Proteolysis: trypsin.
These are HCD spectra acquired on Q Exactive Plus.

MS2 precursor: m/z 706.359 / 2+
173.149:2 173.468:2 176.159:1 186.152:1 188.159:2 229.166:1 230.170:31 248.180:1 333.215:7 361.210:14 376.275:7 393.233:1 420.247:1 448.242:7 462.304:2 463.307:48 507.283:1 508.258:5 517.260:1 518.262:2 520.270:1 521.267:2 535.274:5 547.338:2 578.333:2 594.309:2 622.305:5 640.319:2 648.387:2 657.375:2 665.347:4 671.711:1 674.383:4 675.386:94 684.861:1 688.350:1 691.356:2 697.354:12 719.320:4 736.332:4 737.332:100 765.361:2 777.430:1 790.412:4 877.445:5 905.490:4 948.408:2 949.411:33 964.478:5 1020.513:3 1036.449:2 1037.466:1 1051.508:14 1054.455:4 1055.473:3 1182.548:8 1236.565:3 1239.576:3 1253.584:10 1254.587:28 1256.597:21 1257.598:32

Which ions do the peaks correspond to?
y1 376.28; y2 463.31; y3 578.33; y4 675.39; y5 790.41; y6 877.45; y7 964.48; y8 1051.51; b1 361.21; b2 448.24; b3 535.27; b4 622.31; b5 737.33; b7 949.41; b8 1036.45; y4-H2O 657.38; b3-H2O 517.26; b5-H2O 719.32; a1 333.22; a2 420.25; a3 507.28; a4 594.31; precursor-H2O²⁺ 697.35; intact tag 230.17

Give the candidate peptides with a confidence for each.
1. (+229.16)-MSSSDPDSK(+229.16)	99%
Probably co-isolated: (+229.16)-YDQETGNK(+229.16) [z=2] - b2 508.26; y3 547.34; y4 648.39; b4 765.36; y5 777.43; y6 905.49; y7 1020.51; b7 1037.47